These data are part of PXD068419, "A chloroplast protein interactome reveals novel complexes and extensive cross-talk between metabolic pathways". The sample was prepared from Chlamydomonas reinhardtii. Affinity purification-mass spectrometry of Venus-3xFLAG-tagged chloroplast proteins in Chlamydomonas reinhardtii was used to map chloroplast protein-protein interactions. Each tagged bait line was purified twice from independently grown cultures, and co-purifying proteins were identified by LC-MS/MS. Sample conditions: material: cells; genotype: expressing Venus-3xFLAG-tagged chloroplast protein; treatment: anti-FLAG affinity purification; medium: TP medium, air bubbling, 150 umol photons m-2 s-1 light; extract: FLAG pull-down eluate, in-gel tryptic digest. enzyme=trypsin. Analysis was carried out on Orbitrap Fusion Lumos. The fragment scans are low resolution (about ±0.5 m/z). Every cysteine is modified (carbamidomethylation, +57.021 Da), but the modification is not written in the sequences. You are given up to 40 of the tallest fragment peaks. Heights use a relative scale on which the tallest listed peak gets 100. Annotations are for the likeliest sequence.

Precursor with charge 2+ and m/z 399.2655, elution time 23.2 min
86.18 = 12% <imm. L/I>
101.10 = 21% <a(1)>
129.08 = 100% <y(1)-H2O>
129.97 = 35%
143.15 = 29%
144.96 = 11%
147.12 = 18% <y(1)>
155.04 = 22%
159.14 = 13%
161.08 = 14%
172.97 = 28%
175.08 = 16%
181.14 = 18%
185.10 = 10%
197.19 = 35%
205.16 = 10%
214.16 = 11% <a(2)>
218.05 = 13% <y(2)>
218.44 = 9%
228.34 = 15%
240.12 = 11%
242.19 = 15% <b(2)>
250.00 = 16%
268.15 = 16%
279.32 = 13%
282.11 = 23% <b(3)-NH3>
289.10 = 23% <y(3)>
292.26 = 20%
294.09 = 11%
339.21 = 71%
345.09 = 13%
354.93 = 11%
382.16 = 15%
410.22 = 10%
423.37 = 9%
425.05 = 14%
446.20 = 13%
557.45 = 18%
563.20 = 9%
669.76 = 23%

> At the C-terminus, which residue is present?
The residue is lysine (K).

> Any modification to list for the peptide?
None.

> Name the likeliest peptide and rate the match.
KLGPIAAK (confidence 99%)

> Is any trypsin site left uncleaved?
1 in total, after K1.

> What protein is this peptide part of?
aspartate-semialdehyde dehydrogenase (CHLRE_09g389689v5, A8J173), residues 110 to 117.

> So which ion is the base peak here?
The peak at m/z 129.08 is assigned to y(1)-H2O, which represents the last residue (K), charge 1+ after loss of water.

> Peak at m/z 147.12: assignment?
That's y(1) at m/z 147.12, in other words the last residue (K), charge 1+.